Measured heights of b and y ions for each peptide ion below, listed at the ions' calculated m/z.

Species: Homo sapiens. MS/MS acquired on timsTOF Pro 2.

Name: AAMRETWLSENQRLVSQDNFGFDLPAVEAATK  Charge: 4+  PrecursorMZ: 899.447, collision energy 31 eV
390.235	398	y4
393.721	999	y8++
450.263	411	y9++
480.242	342	b8++
519.277	292	y5
559.266	440	b5
581.311	329	y11++
618.346	240	y6
645.301	470	b11++
683.356	332	y13++
689.383	273	y7
740.378	430	y14++
786.436	776	y8
787.381	365	b13++
797.891	289	y15++
846.393	194	b7
893.457	378	b15++
899.520	522	y9
1001.002	292	b17++
1014.547	187	y10
1058.516	131	b18++
1115.537	240	b19++
1161.615	125	y11
1189.071	138	b20++
1217.582	447	b21++
1218.636	306	y12
1275.135	237	y23++
1318.651	33	y24++
1348.630	345	b23++
1405.172	283	b24++
1594.775	33	y15

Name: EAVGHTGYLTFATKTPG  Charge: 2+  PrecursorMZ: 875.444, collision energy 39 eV
274.140	999	y3
574.320	410	y6
595.283	435	b6
815.368	418	b8
1029.500	538	b10
1247.605	188	b12
1348.653	273	b13
1476.748	589	b14
1577.796	452	b15

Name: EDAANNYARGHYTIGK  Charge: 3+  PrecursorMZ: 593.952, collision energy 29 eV
245.077	216	b2
316.114	353	b3
388.208	480	y7++
418.266	283	y4
466.259	276	y8++
501.194	296	b5
501.778	306	y9++
581.329	350	y5
583.309	393	y10++
640.331	290	y11++
697.352	902	y12++
718.388	206	y6
732.871	999	y13++
768.389	693	y14++
775.410	80	y7
778.300	230	b7
817.371	340	b15++
825.903	373	y15++
931.511	223	y8
1062.460	316	b10

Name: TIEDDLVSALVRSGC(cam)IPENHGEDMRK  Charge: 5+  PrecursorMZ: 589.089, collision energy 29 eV
574.235	618	b5
606.775	999	y10++
687.320	694	b6
735.345	915	y6
872.404	290	y7
873.420	473	b8
986.447	534	y8
1212.543	389	y10

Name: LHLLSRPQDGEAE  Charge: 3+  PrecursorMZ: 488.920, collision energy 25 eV
251.150	268	b2
364.234	300	b3
473.285	568	b8++
530.799	646	b9++
559.309	473	b10++
564.350	561	b5
623.831	999	b11++
659.349	410	b12++
720.452	417	b6

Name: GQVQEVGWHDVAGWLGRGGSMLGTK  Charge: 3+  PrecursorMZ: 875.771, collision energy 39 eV
413.214	551	b4
418.266	999	y4
542.257	687	b5
641.325	879	b6
660.348	751	y13++
693.360	551	y7
698.347	911	b7
750.381	200	y8
860.416	727	b16++
884.426	663	b8
938.466	695	b17++
964.483	967	y18++
992.994	911	y19++
995.488	815	b19++
1021.485	344	b9
1042.528	711	y20++
1076.588	440	y11
1104.524	503	b21++
1107.050	855	y21++
1136.512	831	b10
1171.079	440	y22++

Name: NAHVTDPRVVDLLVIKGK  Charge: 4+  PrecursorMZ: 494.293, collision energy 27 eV
323.146	180	b3
329.237	309	y6++
332.229	86	y3
422.215	119	b4
445.313	299	y4
544.382	534	y5
602.807	999	b11++
638.289	154	b6
657.466	244	y6
659.349	354	b12++
668.937	219	y12++
715.891	174	b13++
770.550	184	y7

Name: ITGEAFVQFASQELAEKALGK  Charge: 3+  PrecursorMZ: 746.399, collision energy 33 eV
317.218	164	y3
388.255	20	y4
401.203	390	b4
472.240	117	b5
516.350	124	y5
587.327	208	y11++
619.309	122	b6
622.846	72	y12++
645.393	341	y6
696.380	462	y13++
716.430	196	y7
718.377	179	b7
760.409	232	y14++
809.944	304	y15++
829.514	355	y8
846.436	97	b8
883.478	249	y16++
918.996	229	y17++
958.557	136	y9
983.518	252	y18++
993.504	122	b9
1012.028	999	y19++
1017.531	200	b19++
1062.552	495	y20++
1064.541	117	b10
1086.615	108	y10
1151.573	81	b11
1173.647	55	y11
1244.684	19	y12
1279.632	19	b12
1391.753	183	y13
1408.674	36	b13
1519.812	67	y14

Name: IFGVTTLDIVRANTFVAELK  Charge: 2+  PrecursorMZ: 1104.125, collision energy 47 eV
417.250	792	b4
518.297	999	b5
847.456	684	b8
992.541	360	y9
1059.609	585	b10
1286.747	450	b12

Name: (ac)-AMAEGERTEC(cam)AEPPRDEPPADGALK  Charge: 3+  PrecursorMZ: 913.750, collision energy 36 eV
260.197	885	y2
388.255	752	y4
787.340	999	b7
986.412	514	b17++
1240.526	999	b23++
1377.541	628	b12